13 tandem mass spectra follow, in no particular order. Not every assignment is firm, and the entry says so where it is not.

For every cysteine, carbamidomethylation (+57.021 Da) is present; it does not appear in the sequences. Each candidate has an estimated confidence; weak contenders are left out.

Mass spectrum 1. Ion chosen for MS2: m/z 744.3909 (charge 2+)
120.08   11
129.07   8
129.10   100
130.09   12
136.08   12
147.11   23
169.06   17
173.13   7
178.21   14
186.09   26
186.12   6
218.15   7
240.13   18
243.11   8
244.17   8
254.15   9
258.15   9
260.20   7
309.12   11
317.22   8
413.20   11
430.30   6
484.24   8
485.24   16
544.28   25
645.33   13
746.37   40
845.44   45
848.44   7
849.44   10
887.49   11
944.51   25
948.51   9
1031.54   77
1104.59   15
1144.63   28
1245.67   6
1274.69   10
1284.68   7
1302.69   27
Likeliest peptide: LDNLSVVYYSSVK isolated at M+1
Assignment confidence: 70%
Other possibilities: LDN[Deamidated]LSVVYYSSVK (20%)
Deamidation and a 13C precursor both add about 1 Da.
Annotation for the leading candidate: 129.10 y1-H2O; 130.09 y1-NH3; 136.08 imm. Y; 147.11 y1; 746.37 y6; 845.44 y7; 944.51 y8; 1031.54 y9; 1144.63 y10

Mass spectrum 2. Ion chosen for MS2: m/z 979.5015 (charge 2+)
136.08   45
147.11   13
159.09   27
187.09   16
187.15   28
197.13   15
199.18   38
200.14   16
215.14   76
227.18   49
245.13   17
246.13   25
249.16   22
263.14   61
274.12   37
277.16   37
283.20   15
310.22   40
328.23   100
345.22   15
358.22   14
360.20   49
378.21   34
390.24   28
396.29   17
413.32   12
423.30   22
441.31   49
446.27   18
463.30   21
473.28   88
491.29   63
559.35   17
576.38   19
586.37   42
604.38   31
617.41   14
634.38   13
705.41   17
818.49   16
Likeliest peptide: unidentified

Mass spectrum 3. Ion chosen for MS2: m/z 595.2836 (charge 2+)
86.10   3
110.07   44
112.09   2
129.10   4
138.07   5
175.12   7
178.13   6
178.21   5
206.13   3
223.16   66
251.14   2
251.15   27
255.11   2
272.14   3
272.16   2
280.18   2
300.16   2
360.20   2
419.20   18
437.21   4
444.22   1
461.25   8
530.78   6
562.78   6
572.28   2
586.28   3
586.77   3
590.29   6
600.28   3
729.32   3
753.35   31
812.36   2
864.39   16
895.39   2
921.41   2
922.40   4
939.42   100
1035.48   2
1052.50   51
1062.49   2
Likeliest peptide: unidentified

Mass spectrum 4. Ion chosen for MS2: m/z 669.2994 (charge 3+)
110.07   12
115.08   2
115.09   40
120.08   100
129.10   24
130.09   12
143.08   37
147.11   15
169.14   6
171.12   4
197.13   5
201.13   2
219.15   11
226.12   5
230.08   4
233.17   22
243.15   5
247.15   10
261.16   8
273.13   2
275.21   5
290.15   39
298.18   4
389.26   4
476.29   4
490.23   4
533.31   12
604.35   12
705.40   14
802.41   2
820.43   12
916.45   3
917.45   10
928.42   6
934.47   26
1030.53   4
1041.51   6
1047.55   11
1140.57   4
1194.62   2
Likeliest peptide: unknown

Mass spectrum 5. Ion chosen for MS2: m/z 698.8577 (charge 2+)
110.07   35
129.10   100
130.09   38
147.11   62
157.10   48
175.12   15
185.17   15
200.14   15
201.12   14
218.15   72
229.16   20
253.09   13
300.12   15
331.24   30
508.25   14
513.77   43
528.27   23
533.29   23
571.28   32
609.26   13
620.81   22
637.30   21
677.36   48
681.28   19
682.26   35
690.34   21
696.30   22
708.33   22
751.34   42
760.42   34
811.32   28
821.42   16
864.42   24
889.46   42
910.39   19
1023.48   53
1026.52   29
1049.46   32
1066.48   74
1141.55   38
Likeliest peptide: [Acetyl]-LVDHENISDIAK isolated at M+1
Assignment confidence: 90%
Annotation: 110.07 imm. H; 129.10 y1-H2O; 130.09 y1-NH3; 147.11 y1; 200.14 y2-H2O; 201.12 y2-NH3; 218.15 y2; 253.09 internal DH; 331.24 y3; 513.77 y9^2; 533.29 y5; 571.28 y10^2; 620.81 y11^2; 760.42 y7; 889.46 y8; 1026.52 y9; 1141.55 y10

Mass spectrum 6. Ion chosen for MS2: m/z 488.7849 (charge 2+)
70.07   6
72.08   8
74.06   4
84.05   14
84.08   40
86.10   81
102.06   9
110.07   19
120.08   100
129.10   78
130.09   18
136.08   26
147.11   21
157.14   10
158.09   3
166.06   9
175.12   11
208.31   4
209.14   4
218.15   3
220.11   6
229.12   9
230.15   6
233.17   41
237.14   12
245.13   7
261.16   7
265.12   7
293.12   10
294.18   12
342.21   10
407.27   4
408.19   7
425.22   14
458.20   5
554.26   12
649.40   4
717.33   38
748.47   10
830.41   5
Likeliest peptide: N[Deamidated]ILN[Deamidated]LIFK
Assignment confidence: 98%
Annotation: 84.08 imm. K-NH3; 86.10 imm. L/I; 120.08 imm. F; 129.10 y1-H2O; 130.09 y1-NH3; 147.11 y1; 229.12 b2; 294.18 y2; 342.21 b3; 407.27 y3; 748.47 y6

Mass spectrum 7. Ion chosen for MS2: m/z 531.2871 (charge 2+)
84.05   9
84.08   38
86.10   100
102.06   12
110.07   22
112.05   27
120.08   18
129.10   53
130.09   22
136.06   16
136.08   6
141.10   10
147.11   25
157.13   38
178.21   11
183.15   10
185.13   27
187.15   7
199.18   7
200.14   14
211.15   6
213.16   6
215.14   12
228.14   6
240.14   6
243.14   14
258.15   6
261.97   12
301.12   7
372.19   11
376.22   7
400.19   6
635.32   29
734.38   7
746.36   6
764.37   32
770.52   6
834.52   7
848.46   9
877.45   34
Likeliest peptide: no confident match

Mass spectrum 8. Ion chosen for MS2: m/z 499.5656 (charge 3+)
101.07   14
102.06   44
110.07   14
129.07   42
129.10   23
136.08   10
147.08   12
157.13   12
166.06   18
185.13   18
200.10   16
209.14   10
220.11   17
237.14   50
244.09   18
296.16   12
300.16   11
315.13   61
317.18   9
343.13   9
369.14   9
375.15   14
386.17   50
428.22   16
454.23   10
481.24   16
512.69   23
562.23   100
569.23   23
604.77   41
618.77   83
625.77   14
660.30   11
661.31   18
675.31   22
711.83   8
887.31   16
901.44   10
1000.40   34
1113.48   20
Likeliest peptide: unidentified

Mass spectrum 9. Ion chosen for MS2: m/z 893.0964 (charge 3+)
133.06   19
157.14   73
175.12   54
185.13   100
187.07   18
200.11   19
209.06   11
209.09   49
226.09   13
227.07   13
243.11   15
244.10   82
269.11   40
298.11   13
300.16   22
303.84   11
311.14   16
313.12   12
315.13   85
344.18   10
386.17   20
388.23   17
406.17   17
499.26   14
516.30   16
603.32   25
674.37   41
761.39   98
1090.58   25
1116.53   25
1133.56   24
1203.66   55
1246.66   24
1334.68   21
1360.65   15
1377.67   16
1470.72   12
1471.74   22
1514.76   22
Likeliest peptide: unknown

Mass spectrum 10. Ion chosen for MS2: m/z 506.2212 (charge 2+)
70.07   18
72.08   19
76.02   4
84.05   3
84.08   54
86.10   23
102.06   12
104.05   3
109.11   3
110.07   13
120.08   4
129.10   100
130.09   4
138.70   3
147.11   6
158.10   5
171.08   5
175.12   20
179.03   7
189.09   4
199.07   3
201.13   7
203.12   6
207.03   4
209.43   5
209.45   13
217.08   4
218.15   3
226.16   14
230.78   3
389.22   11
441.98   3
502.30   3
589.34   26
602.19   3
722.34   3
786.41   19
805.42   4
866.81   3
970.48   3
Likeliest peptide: unknown

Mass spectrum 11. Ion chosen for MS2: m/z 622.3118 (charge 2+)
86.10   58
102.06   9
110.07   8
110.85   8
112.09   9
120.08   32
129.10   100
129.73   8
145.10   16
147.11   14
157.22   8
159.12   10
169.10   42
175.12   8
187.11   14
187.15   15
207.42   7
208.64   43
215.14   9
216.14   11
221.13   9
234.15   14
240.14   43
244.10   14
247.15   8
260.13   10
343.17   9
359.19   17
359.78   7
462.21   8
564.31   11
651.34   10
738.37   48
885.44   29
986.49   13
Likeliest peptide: no reliable match

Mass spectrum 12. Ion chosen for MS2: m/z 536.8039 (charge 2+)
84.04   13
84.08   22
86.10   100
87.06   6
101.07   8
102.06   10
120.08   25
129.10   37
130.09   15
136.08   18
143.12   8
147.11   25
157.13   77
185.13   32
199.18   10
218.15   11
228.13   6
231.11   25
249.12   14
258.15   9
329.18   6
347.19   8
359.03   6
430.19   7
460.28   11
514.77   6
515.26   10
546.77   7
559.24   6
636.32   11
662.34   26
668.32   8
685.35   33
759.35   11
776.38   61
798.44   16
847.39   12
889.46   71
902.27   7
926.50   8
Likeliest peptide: none found

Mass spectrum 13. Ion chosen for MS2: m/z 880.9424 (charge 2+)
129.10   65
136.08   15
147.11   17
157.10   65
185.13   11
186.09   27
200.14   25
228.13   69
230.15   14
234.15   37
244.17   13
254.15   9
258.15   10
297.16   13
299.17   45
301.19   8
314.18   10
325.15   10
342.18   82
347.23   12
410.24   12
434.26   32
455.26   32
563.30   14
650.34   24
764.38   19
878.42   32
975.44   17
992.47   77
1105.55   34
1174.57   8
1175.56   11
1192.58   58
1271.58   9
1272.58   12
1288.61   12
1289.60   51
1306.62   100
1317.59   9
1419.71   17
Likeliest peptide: [Acetyl]-LAN[Deamidated]INSLNNNSESLSK
Assignment confidence: 90%
Annotation: 129.10 y1-H2O; 147.11 y1; 200.14 internal IN-CO; 228.13 internal IN; 234.15 y2; 342.18 internal LNN; 347.23 y3; 434.26 y4; 563.30 y5; 650.34 y6; 764.38 y7; 878.42 y8; 975.44 y9-NH3; 992.47 y9; 1105.55 y10; 1174.57 y11-H2O; 1175.56 y11-NH3; 1192.58 y11; 1288.61 y12-H2O; 1289.60 y12-NH3; 1306.62 y12; 1419.71 y13

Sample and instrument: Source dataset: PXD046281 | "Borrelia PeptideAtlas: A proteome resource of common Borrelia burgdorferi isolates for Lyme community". The sample was obtained from Borreliella burgdorferi. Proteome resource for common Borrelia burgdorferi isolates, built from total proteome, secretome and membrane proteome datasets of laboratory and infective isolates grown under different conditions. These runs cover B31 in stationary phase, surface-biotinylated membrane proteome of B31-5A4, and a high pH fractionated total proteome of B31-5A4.